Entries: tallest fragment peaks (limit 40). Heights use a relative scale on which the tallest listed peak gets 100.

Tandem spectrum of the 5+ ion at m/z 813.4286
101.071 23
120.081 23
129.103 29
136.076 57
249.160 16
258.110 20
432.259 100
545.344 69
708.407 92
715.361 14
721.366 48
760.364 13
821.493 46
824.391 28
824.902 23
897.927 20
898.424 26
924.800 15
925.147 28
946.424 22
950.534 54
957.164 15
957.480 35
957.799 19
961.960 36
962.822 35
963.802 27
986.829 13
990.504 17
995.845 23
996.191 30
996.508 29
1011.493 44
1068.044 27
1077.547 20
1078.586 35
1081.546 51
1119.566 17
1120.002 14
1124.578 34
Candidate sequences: {"YGENPNRLQHYFQFQVILKPSPDNVQELYLGSLR": "strong"}
Modified residues: none
Formula: C186H280N50O53
Calculated mass: 4062.0752 Da
Intensity explained: 68%
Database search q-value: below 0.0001
Protein match: Glycine--tRNA ligase alpha subunit (glyQ, Q72AU2)
Precursor neutral mass: 4062.107 Da
Order taken from the database: Y1-F12, K19-D23, G31-R34
Fragment matches: 101.071 Q immonium, 120.081 F immonium, 136.076 Y immonium, 258.110 internal-QE, 432.259 y4+, 545.344 y5+, 708.407 y6+, 760.364 b12++, 821.493 y7+, 824.391 b13++, 897.927 b14++, 898.424 b14++ isotope, 924.800 b23+++, 950.534 y8+, 961.960 b15++, 962.822 b24+++, 995.845 b25+++, 1011.493 b16++, 1068.044 b17++, 1078.586 y9+, 1081.546 b27+++, 1124.578 b18++

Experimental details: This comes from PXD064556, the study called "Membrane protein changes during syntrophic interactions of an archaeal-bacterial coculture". The study covers Nitratidesulfovibrio vulgaris str. Hildenborough and Methanococcus maripaludis S2. Conditions of this sample: material: whole cells; medium: CCMA medium, anaerobic, 37 °C; time: stationary phase. Digestion enzyme: trypsin. Instrument = Orbitrap Exploris 480; fragmentation = HCD.